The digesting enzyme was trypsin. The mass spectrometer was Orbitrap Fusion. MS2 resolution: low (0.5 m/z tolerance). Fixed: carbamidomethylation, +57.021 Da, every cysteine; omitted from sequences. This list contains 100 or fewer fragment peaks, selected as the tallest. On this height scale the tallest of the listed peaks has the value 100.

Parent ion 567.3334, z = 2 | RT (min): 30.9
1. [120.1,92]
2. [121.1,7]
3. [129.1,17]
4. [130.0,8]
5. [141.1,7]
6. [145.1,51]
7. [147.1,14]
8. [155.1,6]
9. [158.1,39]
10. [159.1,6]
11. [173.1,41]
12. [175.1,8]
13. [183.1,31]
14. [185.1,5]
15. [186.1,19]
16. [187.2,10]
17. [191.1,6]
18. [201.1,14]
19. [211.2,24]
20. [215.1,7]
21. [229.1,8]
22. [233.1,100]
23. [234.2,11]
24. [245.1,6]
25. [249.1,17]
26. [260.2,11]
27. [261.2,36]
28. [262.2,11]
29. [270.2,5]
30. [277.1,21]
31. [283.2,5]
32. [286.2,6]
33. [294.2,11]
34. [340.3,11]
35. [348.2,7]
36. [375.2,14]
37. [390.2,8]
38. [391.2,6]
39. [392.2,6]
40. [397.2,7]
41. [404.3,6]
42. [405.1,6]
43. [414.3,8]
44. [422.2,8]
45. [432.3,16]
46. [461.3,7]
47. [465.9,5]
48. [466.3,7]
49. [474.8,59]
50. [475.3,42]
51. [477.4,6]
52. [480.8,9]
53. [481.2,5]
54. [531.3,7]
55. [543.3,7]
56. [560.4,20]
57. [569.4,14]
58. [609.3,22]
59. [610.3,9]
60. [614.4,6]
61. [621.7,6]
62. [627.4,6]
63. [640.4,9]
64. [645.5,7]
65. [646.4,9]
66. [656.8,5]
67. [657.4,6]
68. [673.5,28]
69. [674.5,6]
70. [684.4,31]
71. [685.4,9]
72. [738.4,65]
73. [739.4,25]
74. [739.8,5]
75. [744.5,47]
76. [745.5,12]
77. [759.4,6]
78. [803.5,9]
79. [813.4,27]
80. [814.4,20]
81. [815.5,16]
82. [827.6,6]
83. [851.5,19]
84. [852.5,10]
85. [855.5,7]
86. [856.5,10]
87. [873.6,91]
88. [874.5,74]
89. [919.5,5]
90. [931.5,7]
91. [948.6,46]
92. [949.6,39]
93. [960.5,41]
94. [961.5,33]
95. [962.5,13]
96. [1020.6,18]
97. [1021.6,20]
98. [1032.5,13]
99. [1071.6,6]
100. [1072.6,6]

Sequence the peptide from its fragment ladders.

In neutral form, the 2+ precursor at m/z 567.3334 has a mass of 1132.652 Da.

From the C-terminus, the y series, with water plus one proton (19.018) as its origin:
y1 147.1: +128.1 = K/Q
y2 260.2: +113.1 = L/I
y4 432.3: +172.1 = a gap that fits A + T, or D + G (order open)
y5 560.4: +128.1 = K/Q
y6 673.5: +113.1 = L/I
y7 744.5: +71.0 = A
y8 873.6: +129.1 = E
y9 1020.6: +147.0 = F
Beyond the last y ion, up to the whole peptide (MH+): 113.1 = L/I

The b series is read from the N-terminus and starts from a proton (1.007):
b2 261.2: +260.2 = a gap that fits E + M, or F + L/I, or L/I + M(+15.99), or P + Y (order open)
b3 390.2: +129.0 = E
b4 461.3: +71.1 = A
b(n) 803.5: +342.2 = a gap that fits R + W (order open)
From the last b ion to the whole peptide (MH+ - H2O): 312.1 = perhaps R + R

Between the cleavages of b 803.5 and y 432.3, by the precursor mass: 101.1 = T
Between the cleavages of b 803.5 and y 260.2, by the precursor mass: 71.0 = A

Assigned peptide LFEAIQTAIK, theoretical mass 1132.649 Da. Caveat: nothing in these steps tells L from I or K from Q.

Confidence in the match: 0.99
Fragment annotation: 233.1 = a2; 120.1 = F immonium; 873.6 = y8; 744.5 = y7; 261.2 = b2; 684.4 = b6-H2O; 673.5 = y6; 560.4 = y5; 1020.6 = y9; 129.1 = y1-H2O; 432.3 = y4; 147.1 = y1; 745.5 = y7 iso1; 260.2 = y2; 856.5 = b8-H2O or y8-NH3; 803.5 = b7; 390.2 = b3; 414.3 = y4-H2O; 543.3 = y5-NH3; 855.5 = y8-H2O; 461.3 = b4